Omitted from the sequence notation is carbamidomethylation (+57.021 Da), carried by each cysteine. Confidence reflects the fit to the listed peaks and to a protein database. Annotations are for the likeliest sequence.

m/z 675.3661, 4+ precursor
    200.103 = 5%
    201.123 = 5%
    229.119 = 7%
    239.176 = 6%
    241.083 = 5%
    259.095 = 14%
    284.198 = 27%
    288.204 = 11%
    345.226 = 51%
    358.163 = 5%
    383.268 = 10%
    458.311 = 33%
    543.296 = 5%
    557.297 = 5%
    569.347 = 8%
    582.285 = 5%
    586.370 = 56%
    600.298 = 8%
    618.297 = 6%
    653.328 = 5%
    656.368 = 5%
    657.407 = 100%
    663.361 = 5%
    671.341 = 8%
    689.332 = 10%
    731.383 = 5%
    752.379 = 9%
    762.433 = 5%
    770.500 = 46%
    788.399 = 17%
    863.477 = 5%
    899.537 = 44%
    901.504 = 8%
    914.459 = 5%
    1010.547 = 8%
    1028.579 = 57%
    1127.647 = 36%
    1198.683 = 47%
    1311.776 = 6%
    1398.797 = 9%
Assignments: y6 = 657.407, y9 = 1028.579, y5 = 586.370, y3 = 345.226, y11 = 1198.683, y7 = 770.500, y8 = 899.537, y10 = 1127.647, y4 = 458.311, b3 = 284.198, b8 = 788.399, int EE = 259.095, y2 = 288.204, b4 = 383.268, y13 = 1398.797, y5-NH3 = 569.347, int VE = 229.119, y12 = 1311.776, int VEE = 358.163, b5 = 543.296, b7 = 731.383, int EE-H2O = 241.083, int AQ = 200.103, int PSTSIA = 557.297, int SI = 201.123
Leading candidate: AVIVCSTGIGGPSTSIAVEELAQLGIR
Assignment confidence: near certain, 99%
Modifications: only the fixed ones
Molecular formula: C116H200N32O39S
Matched intensity: 86%
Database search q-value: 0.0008

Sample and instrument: Species sampled: Enterobacter cloacae. Sample details: strain: ATCC 23355; material: cell lysate; extract: streptavidin enrichment of click-labelled proteins. The protease here was trypsin. Instrument of acquisition: Q Exactive Plus. Fragment m/z values are singly charged equivalents where a charge could be assigned, and as recorded otherwise.